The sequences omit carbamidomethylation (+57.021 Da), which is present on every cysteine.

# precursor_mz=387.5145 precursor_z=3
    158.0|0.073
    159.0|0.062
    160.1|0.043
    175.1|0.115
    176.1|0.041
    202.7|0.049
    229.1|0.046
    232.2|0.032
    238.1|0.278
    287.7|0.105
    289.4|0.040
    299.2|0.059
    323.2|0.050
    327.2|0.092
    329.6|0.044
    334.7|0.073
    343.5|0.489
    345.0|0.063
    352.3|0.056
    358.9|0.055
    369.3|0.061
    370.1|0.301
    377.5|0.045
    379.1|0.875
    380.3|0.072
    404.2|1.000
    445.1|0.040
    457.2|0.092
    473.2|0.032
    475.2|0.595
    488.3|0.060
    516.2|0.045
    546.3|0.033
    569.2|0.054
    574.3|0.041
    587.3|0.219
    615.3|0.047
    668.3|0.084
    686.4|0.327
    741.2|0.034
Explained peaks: 175.1 -> y1, 238.1 -> y5 2+, 289.4 -> y3, 343.5 -> b9 2+, 345.0 -> y8 2+, 370.1 -> b10-H2O 2+, 379.1 -> b10 2+, 404.2 -> y4, 457.2 -> y5-H2O, 473.2 -> b6, 475.2 -> y5, 546.3 -> y6, 587.3 -> a8, 615.3 -> b8, 668.3 -> b9-H2O, 686.4 -> b9
ID: GSDAAAAAAADGGR [99%]
Elemental formula: C44H73N17O20 | Calculated mass: 1159.5218 Da | Bonds covered: 6 of 13 | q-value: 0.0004 | Measured neutral mass: 1159.522 Da | Residues whose order the peaks leave open: G1-A6

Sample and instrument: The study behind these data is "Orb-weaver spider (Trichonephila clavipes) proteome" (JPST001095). Sample species: Trichonephila clavipes. Recorded for this sample: material: dragline silk. The digest was prepared with trypsin. Acquired on LTQ Orbitrap. Expect fragment mass errors of up to 0.5 m/z.